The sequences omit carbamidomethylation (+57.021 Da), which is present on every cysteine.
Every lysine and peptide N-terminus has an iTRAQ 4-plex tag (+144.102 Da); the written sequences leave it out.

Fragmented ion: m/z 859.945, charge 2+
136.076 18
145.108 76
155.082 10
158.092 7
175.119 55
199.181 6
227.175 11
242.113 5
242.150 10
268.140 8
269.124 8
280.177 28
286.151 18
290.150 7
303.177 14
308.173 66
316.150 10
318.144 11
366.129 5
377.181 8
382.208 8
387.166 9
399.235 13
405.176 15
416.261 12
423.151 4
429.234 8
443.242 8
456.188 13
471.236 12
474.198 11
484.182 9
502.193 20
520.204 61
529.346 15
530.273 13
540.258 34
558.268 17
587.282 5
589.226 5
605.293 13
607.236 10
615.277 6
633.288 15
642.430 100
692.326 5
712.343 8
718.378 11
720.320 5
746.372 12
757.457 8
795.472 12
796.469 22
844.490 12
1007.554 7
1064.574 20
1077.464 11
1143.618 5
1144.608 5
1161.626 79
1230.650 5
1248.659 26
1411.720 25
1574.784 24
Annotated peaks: 175.119 -> y1+, 303.177 -> y2+, 416.261 -> y3+, 529.346 -> y4+, 642.430 -> y5+, 757.457 -> y6+, 844.490 -> y7+, 1007.554 -> y8+, 1064.574 -> y9+, 1161.626 -> y10+, 1248.659 -> y11+, 1411.720 -> y12+, 308.173 -> b1+, 471.236 -> b2+, 558.268 -> b3+, 712.343 -> b5+, 1077.464 -> b8+, 158.092 -> y1-NH3+, 286.151 -> y2-NH3+, 399.235 -> y3-NH3+, 1143.618 -> y10-H2O+, 1144.608 -> y10-NH3+, 1230.650 -> y11-H2O+, 540.258 -> b3-H2O+, 280.177 -> a1+, 443.242 -> a2+, 530.273 -> a3+, 155.082 -> internal PG, 199.181 -> internal IL-CO, 227.175 -> internal IL, 242.113 -> internal SPG, 242.150 -> internal LQ, 316.150 -> internal SDI, 318.144 -> internal PGY, 366.129 -> internal YSD, 405.176 -> internal YSPG, 423.151 -> internal GYSD, 429.234 -> internal SDIL, 520.204 -> internal PGYSD, 633.288 -> internal PGYSDI, 136.076 -> immonium Y, 145.108 -> intact tag
Peptide call: YYSPGYSDILLQR
Match confidence: 99%
Chemical formula: C77[13C]3H119N18[15N]O23; Matched intensity: 79%; Backbone bonds with an ion: 12 of 12; Observed mass: 1717.875 Da

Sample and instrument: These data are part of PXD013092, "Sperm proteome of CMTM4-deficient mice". In terms of species, the sample is from Mus musculus. The sample: material: sperm; itraq mix: Cmtm4 knockout and wild type. Digestion protease: trypsin. Spectra were acquired on Q Exactive.